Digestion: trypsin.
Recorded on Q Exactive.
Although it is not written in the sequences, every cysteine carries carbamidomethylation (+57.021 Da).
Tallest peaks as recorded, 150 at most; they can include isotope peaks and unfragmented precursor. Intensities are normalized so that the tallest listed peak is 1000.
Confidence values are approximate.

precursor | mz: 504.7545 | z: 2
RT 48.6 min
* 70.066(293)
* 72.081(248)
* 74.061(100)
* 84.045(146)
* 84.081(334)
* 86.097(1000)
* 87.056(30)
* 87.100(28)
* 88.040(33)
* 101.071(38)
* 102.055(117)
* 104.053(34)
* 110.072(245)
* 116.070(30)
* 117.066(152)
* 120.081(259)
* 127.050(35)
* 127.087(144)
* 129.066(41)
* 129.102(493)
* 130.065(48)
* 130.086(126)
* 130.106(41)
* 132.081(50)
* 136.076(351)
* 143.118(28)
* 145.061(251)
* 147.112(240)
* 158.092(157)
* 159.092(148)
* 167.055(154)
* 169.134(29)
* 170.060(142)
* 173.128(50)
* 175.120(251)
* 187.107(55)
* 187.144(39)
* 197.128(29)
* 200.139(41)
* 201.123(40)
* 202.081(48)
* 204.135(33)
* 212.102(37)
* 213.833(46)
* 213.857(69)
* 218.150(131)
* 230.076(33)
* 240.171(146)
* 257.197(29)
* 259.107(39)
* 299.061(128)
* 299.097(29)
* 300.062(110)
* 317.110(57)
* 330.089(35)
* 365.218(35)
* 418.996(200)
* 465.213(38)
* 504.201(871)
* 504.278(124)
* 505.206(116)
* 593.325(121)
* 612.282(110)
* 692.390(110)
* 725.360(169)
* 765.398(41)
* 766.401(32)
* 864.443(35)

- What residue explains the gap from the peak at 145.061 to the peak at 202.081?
  That is a gap of 57.020, so it matches glycine (G) (residue mass 57.021).

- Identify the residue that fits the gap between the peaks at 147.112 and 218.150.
  The spacing comes out at 71.038. That corresponds to alanine (A), residue mass 71.037.

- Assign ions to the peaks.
  y1 +K	147.112
y2 +A	218.150
y3 +F	365.218
y5 +DL	593.325
y6 +V	692.390
y8 +GD	864.443
b2 +SG	145.061
b3 +G	202.081
b4 +D	317.110
y1-H2O	129.102
y1-NH3	130.086
y2-H2O	200.139
y2-NH3	201.123
b2-H2O	127.050
b4-H2O	299.097
a2	117.066
int GGD	230.076
imm V	72.081
imm K-NH3	84.081
imm L/I	86.097
imm D	88.040
imm F	120.081
imm L/I isotope	87.100
y1-H2O isotope	130.106

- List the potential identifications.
  1. SGGDVDLFAK - near certain, 99%

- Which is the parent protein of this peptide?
  All-trans-retinol 13,14-reductase (DPMN_007008, A0A9D4MVQ0), residues 320 to 329.

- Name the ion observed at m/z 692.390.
  It is y6 at m/z 692.390: the last 6 residues (VDLFAK), charge 1+.

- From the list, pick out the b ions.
  b2, b3 and b4.

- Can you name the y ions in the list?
  y1, y2, y3, y5, y6 and y8.